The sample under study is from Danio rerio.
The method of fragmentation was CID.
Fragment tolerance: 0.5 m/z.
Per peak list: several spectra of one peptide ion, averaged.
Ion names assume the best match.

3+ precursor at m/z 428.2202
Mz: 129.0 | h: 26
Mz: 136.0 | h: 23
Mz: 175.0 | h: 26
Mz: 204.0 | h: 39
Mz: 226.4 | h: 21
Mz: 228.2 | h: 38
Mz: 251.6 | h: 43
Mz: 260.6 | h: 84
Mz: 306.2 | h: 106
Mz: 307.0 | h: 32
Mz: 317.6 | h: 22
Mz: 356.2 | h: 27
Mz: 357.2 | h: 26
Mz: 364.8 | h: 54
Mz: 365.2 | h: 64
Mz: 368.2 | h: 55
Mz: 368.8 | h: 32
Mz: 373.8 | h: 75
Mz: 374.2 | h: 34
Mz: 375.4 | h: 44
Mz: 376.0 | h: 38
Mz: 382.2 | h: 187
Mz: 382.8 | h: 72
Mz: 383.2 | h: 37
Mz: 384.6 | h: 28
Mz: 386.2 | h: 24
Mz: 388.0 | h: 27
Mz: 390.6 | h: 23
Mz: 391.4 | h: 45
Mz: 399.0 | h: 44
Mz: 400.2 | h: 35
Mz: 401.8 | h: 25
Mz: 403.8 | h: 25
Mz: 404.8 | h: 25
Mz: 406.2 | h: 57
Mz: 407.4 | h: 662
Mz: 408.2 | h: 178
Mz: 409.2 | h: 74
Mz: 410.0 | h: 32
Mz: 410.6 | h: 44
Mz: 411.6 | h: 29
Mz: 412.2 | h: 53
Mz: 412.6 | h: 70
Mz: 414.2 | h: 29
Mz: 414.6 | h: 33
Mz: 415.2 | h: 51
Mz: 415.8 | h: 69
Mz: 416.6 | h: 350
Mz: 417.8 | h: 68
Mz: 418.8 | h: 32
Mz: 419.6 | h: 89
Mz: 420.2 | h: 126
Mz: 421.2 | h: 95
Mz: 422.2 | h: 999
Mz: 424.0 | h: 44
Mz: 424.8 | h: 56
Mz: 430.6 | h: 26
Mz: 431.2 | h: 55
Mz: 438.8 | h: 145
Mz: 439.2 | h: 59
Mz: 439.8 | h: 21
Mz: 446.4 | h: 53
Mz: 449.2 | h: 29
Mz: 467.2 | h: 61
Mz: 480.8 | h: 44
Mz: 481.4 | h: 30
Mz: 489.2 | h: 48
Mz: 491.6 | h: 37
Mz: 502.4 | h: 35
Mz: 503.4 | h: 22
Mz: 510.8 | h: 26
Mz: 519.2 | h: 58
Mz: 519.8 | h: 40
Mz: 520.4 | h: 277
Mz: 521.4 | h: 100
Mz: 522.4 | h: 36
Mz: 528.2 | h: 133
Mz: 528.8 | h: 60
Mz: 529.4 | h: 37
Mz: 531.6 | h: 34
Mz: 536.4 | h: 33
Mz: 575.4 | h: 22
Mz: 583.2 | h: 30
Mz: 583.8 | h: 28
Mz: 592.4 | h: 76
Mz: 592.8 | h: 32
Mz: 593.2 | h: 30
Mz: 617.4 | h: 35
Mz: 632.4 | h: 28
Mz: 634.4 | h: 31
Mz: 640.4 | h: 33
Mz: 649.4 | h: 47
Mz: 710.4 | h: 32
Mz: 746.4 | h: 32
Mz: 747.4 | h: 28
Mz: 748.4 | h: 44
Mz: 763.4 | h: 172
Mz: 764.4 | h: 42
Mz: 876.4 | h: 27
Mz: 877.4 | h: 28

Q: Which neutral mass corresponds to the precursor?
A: Neutral mass = 3 × (m/z − 1.00728) = 1281.639 Da.

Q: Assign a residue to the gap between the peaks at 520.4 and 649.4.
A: The residue matching the gap of 129.0 is glutamate (E), residue mass 129.0.

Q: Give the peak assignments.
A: precursor-H2O+++ 422.2, y3 407.4, y4 520.4, b6++ or y6++ 382.2, y3 isotope 408.2, y6 or b6 763.4, b7++ 438.8, y8++ 528.2, y2 306.2, y4 isotope 521.4, b4++ or y4++ 260.6, y5 649.4, b2 228.2, b5 634.4

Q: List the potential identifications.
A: VKYENELTMR
Confidence: almost certain, 99%

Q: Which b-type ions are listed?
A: b2, b5 and b7.

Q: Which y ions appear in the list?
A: y2, y3, y4, y5 and y8.

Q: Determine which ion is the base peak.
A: The ion observed at m/z 422.2 is precursor-H2O+++. It represents the whole peptide after loss of water.